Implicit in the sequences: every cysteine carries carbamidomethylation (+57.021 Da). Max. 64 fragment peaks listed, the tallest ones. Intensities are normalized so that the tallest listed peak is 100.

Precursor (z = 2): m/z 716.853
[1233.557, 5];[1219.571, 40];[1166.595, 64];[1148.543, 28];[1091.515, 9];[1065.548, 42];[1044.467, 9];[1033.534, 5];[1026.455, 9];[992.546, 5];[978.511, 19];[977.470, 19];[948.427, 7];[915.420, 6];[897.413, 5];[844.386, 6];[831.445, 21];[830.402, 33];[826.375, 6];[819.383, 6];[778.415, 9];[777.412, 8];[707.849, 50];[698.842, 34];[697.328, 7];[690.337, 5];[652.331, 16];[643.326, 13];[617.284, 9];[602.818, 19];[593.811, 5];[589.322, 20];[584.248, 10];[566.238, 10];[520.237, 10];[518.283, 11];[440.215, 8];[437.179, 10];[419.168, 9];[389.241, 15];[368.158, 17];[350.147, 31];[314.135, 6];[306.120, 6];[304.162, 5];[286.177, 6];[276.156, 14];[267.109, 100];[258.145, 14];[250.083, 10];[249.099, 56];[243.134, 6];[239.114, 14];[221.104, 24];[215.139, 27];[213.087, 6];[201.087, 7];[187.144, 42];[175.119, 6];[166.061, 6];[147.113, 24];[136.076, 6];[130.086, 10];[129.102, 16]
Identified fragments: y1 +K 147.113, y2 +E 276.156, y3 +L 389.241, y4 +E 518.283, y5 +A 589.322, y7 +LE 831.445, y8 +F 978.511, y9 +S 1065.548, y10 +T 1166.595, y11++ +H 652.331, b2 +EH 267.109, b3 +T 368.158, b7 844.386, b8 +A 915.420, b9 +E 1044.467, y1-H2O 129.102, y1-NH3 130.086, y2-H2O 258.145, y11-H2O++ 643.326, b2-H2O 249.099, b3-H2O 350.147, b4-H2O 437.179, b5-H2O 584.248, b6-H2O 697.328, b7-H2O 826.375, b8-H2O 897.413, b9-H2O 1026.455, a2 239.114, precursor-H2O++ 707.849, internal EA 201.087, internal LE 243.134
Call: EHTSFLEAELEK (99%)
PTMs: none | Elemental formula: C63H97N15O23 | Monoisotopic mass: 1431.6882 Da | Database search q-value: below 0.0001 | Observed mass: 1431.691 Da
Further peaks fit a co-eluting peptide: TLAGNFNPVSEER (2+, m/z 717.36): y1 175.119, b2 215.139, b3 286.177, y2 304.162, y4 520.237, y7 830.402, y8 977.470, y9 1091.515, y10 1148.543, y11 1219.571

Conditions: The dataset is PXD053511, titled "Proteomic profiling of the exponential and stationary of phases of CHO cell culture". Origin (species): Cricetulus griseus. Recorded for this sample: strain: CHO-K1GS (non-antibody producing); material: cell pellet; medium: CD FortiCHO with 4 mM L-glutamine; treatment: cycloheximide before harvest; dose: 100 µg/ml for 5 min; time: 96 h (exponential phase). The digesting enzyme was trypsin. The measurements used Orbitrap Eclipse as the mass spectrometer and HCD for fragmentation.